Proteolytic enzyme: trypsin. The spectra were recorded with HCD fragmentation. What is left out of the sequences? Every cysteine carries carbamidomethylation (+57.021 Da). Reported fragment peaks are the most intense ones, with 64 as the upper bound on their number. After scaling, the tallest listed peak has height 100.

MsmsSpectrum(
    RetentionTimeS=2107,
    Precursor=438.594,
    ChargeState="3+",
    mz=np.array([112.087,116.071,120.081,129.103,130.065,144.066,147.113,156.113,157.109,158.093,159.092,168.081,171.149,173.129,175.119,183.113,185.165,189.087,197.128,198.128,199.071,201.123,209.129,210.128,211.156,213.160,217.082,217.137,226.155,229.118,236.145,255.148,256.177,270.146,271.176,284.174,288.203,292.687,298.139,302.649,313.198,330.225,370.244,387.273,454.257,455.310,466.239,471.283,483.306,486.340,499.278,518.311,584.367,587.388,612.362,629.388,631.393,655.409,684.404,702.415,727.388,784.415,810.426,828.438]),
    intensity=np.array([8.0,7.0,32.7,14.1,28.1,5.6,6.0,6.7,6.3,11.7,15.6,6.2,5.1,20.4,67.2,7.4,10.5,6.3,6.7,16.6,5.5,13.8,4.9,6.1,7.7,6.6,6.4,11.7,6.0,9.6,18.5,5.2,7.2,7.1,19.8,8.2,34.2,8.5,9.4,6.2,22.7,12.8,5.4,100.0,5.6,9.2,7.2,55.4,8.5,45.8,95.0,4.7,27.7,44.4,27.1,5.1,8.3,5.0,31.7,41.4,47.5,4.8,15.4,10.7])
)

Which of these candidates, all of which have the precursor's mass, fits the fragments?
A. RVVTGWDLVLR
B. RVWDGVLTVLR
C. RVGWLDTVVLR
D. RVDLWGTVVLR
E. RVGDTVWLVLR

Answer: C
Counting the matched b and y ions gives 4 for A, 4 for B, 12 for C, 8 for D and 5 for E.

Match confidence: 99%
Peak annotations:
  112.087 imm(R-NH3)
  120.081 b2-NH3^2
  157.109 y1-H2O
  158.093 y1-NH3
  159.092 imm(W)
  173.129 internal-TV-CO
  175.119 y1
  183.113 internal-TV-H2O
  185.165 internal-VL-CO
  189.087 internal-DT-CO
  199.071 internal-DT-H2O
  201.123 internal-TV
  213.160 internal-VL
  217.082 internal-DT
  229.118 internal-LD
  256.177 b2
  271.176 y2-NH3
  288.203 y2
  313.198 b3
  370.244 y3-NH3
  387.273 y3
  471.283 a4
  486.340 y4
  499.278 b4
  584.367 a5
  587.388 y5
  612.362 b5
  684.404 y6-H2O
  702.415 y6
  727.388 b6
  810.426 b7-H2O
  828.438 b7